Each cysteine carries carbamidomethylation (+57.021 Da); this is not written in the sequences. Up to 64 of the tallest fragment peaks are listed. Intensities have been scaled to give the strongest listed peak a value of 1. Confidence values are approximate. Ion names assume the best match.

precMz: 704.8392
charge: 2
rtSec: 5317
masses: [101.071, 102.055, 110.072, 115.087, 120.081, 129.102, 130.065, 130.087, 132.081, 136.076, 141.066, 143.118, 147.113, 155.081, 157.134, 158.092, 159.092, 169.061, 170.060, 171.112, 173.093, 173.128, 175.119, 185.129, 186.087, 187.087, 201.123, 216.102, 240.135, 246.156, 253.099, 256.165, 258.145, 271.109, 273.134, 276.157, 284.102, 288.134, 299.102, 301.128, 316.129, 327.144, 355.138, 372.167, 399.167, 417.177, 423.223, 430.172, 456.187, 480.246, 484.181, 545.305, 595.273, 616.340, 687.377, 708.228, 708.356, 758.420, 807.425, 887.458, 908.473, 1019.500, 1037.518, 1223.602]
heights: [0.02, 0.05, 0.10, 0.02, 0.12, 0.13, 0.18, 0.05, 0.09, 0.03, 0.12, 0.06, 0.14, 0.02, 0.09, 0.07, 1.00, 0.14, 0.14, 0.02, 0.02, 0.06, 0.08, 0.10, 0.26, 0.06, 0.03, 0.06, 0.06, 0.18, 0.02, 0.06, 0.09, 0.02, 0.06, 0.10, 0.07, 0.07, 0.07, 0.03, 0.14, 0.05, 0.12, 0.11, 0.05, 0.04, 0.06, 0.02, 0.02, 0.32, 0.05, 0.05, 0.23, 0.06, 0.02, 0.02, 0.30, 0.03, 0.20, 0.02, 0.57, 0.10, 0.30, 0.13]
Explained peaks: 147.113 (y1 +K) | 276.157 (y2 +E) | 423.223 (y3 +F) | 480.246 (y4 +G) | 595.273 (y5 +D) | 708.356 (y6 +I) | 807.425 (y7 +V) | 908.473 (y8 +T) | 1037.518 (y9 +E) | 1223.602 (y10 +W) | 186.087 (b2 +AN) | 372.167 (b3 +W) | 129.102 (y1-H2O) | 130.087 (y1-NH3) | 258.145 (y2-H2O) | 1019.500 (y9-H2O) | 169.061 (b2-NH3) | 355.138 (b3-NH3) | 484.181 (b4-NH3) | 158.092 (a2) | 173.128 (int. TV-CO) | 201.123 (int. TV) | 273.134 (int. NW-CO) | 288.134 (int. WE-CO) | 301.128 (int. NW) | 316.129 (int. WE) | 399.167 (int. WET-H2O) | 417.177 (int. WET) | 430.172 (int. NWE) | 102.055 (imm. E) | 120.081 (imm. F) | 159.092 (imm. W)
Interpretation: ANWETVIDGFEK 99%
Mods: none
Chemical formula: C64H93N15O21
Calculated monoisotopic mass: 1407.6670 Da
Matched intensity: 72%
Backbone bonds with an ion: 10 of 11
Measured neutral mass: 1407.664 Da

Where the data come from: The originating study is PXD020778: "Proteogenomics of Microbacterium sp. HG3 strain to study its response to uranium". Species sampled: Microbacterium sp. Experimental condition: strain: HG3. Digestion enzyme: trypsin. Note that the instrument was Q Exactive HF.